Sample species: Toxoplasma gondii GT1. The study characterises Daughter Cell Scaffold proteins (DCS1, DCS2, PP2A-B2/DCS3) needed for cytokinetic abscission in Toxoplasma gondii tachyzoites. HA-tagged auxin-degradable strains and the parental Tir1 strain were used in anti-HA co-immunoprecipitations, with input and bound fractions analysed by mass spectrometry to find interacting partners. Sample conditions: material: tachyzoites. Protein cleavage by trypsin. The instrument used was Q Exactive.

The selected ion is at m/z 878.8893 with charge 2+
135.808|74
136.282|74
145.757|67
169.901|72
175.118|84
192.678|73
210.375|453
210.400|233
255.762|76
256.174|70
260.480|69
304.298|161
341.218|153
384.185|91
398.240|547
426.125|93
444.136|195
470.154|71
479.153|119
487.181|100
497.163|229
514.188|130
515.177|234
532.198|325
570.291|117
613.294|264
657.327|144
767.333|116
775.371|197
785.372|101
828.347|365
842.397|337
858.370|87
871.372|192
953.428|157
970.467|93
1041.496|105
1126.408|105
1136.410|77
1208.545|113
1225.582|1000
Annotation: 341.218 = y3, 398.240 = y4, 570.291 = y6, 657.327 = y7, 785.372 = y9, 842.397 = y10, 970.467 = y11, 1041.496 = y12, 1225.582 = y14, 613.294 = y14++, 532.198 = b6, 953.428 = y11-NH3, 1208.545 = y14-NH3, 444.136 = b5-NH3, 514.188 = b6-H2O, 515.177 = b6-NH3, 384.185 = int. PSAQ
Candidate peptides: {"SGSDNAPSAQGGASGN[Deamidated]GPPK": "high, 90%"}
PTMs: deamidation on N16 | Elemental formula: C69H109N23O31 | Calculated mass: 1755.7660 Da | Share of listed intensity explained: 56% | Bonds covered: 9 of 19 | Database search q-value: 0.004 | From protein: Uncharacterized protein (TGGT1_225870, S7UXB1) | Order not shown by the fragments: S1-A6, P7-S8, G12-A13, G15-N16, P18-K20